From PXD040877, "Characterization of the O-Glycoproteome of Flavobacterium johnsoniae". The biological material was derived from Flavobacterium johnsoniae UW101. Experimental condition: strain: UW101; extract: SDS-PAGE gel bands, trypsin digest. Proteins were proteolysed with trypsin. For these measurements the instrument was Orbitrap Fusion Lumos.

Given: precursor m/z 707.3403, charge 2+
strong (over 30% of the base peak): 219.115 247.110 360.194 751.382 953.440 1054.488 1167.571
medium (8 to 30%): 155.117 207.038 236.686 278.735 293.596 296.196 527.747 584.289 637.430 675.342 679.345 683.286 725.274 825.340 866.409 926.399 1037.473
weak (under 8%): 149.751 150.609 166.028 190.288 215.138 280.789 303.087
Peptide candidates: {"M[Oxidation]VITSDGGYRGNK": "90%"}
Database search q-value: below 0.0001; Protein's organism: Flavobacterium johnsoniae
Matched peaks: 751.382 [y7]; 866.409 [y8]; 953.440 [y9]; 1054.488 [y10]; 527.747 [y10^2]; 1167.571 [y11]; 584.289 [y11^2]; 247.110 [b2]; 360.194 [b3]; 296.196 [b3-CH4SO]; 219.115 [a2]; 675.342 [parent-CH4SO^2]; 215.138 [int. IT]